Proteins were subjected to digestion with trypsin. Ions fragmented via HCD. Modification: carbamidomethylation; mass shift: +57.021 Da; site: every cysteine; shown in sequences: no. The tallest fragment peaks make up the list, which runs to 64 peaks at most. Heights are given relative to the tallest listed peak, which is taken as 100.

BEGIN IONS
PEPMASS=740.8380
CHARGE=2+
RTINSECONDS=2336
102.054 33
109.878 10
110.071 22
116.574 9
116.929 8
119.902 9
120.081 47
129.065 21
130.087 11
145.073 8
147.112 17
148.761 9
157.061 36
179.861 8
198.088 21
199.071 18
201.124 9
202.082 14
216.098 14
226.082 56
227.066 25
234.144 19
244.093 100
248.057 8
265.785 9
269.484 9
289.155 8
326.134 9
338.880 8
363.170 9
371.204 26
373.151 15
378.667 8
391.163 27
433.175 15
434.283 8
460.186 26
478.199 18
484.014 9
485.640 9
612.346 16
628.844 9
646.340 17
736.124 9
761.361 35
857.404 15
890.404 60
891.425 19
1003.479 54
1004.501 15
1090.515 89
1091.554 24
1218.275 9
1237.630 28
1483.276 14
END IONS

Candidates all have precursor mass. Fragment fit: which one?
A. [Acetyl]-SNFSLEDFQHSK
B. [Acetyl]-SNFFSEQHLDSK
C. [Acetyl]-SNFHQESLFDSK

Answer: A ([Acetyl]-SNFSLEDFQHSK). Matched b and y ion counts: 11 for A, 5 for B and 5 for C.

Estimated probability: 99%
Annotation:
  244.093 b2
  1090.515 y9
  890.404 y7
  226.082 b2-H2O
  1003.479 y8
  120.081 Imm-F
  761.361 y6
  102.054 a1
  391.163 b3
  460.186 b4-H2O
  371.204 y3
  227.066 b2-NH3
  110.071 Imm-H
  234.144 y2
  478.199 b4
  147.112 y1
  646.340 y5
  373.151 b3-H2O
  216.098 a2
  130.087 y1-NH3
  201.124 internal SL
  363.170 a3